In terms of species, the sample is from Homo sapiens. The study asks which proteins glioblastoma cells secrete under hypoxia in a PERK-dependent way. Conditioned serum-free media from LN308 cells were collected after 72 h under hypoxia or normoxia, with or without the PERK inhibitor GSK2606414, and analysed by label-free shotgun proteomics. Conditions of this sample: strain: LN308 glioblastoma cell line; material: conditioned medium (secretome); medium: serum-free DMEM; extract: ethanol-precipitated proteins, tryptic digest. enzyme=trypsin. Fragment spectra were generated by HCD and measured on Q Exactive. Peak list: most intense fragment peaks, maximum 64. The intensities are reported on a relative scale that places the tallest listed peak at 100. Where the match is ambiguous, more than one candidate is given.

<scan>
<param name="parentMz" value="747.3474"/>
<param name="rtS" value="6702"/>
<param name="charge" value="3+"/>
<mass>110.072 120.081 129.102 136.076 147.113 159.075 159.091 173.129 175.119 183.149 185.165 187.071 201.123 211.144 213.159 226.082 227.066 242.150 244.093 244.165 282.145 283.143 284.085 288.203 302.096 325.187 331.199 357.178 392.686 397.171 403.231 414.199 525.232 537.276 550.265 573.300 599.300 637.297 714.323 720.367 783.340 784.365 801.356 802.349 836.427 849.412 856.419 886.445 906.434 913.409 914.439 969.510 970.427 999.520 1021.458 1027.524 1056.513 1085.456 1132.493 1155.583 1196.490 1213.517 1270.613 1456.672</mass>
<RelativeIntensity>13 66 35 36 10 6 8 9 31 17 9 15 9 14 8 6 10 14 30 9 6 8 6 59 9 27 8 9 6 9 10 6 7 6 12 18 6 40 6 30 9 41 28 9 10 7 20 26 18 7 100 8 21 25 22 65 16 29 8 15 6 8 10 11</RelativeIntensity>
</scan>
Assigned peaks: y1 = 175.119, y2 = 288.203, y3 = 403.231, y4 = 550.265, y5 = 637.297, y6 = 784.365, y6²⁺ = 392.686, y7 = 913.409, y8 = 970.427, y9 = 1085.456, y10 = 1213.517, b5 = 599.300, b6 = 714.323, b7 = 801.356, b8 = 914.439, b9 = 1027.524, b10 = 1155.583, b11 = 1270.613, b13 = 1456.672, y5-CH4SO = 573.300, y6-CH4SO = 720.367, y7-CH4SO = 849.412, y8-CH4SO = 906.434, y9-CH4SO = 1021.458, y10-NH3 = 1196.490, b7-H2O = 783.340, a8 = 886.445, int(GE-CO) = 159.075, int(SL-CO) = 173.129, int(VI-CO) = 185.165, int(GE) = 187.071, int(SL) = 201.123, int(VI) = 213.159, int(LQ) = 242.150, int(QD) = 244.093, int(DGE-H2O) = 284.085, int(DGE) = 302.096, int(LQD) = 357.178, int(LQDG) = 414.199, imm. F = 120.081
Leading candidate: C(+39.99)SVIRDSLLQDGEFSM(+15.99)DLR
Certainty: 0.70
Neutral mass: 2239.020 Da